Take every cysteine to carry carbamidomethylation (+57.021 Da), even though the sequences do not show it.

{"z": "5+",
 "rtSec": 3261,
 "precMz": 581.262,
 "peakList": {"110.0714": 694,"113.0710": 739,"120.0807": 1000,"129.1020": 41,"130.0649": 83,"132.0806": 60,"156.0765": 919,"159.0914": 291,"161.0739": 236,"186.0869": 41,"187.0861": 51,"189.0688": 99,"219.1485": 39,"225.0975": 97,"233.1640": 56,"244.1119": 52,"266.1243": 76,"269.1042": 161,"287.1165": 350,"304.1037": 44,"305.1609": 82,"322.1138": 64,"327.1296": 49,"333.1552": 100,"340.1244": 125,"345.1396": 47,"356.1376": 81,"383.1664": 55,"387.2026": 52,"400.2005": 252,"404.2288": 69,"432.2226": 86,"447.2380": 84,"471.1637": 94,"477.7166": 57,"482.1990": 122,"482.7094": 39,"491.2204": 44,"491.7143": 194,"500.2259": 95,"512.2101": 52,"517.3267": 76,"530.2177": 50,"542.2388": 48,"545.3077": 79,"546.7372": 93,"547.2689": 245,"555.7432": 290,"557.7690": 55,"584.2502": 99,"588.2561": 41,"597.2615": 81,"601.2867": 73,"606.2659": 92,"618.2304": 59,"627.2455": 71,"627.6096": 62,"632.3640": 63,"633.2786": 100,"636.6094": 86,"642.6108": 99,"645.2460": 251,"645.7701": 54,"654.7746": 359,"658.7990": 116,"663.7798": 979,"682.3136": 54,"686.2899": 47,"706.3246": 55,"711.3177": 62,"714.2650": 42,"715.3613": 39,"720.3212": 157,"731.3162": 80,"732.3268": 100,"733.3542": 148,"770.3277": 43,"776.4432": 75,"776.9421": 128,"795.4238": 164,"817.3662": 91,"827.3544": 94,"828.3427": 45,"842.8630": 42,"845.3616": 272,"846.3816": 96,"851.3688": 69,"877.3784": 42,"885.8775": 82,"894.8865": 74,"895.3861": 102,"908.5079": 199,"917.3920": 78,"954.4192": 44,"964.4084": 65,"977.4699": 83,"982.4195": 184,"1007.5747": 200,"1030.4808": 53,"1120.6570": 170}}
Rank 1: ERDEDSLHQTDLFDSHMLWFLMH
Confidence: high
Bonds covered: 18 of 22
Organism: Homo sapiens
Precursor neutral mass: 2901.274 Da
Residues the ladder does not order: E1-E4, S6-L7
Ions assigned:
156.0765: y1+
287.1165: y2+
400.2005: y3+
547.2689: y4+
733.3542: y5+
977.4699: y7+
557.7690: y8++
601.2867: y9++
658.7990: y10++
732.3268: y11++
846.3816: y13++
530.2177: b4+
645.2460: b5+
845.3616: b7+
982.4195: b8+
491.7143: b8++
555.7432: b9++
606.2659: b10++
663.7798: b11++
720.3212: b12++
851.3688: b14++
894.8865: b15++
642.6108: b16+++
686.2899: b17+++
269.1042: y2-H2O+
383.1664: b3-H2O+
512.2101: b4-H2O+
714.2650: b6-H2O+
827.3544: b7-H2O+
828.3427: b7-NH3+
964.4084: b8-H2O+
482.7094: b8-H2O++
546.7372: b9-H2O++
597.2615: b10-H2O++
654.7746: b11-H2O++
711.3177: b12-H2O++
842.8630: b14-NH3++
885.8775: b15-H2O++
817.3662: a7+
954.4192: a8+
225.0975: int(SH)
266.1243: int(HQ)
322.1138: int(DSH-H2O)
327.1296: int(QTD-H2O)
340.1244: int(DSH)
345.1396: int(QTD)
356.1376: int(SHM)
447.2380: int(LWF)
471.1637: int(DSHM)
482.1990: int(HQTD)
110.0714: immonium H
120.0807: immonium F
159.0914: immonium W
895.3861: b15++ isotope

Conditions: Biological source: Homo sapiens. Which fragmentation method? HCD.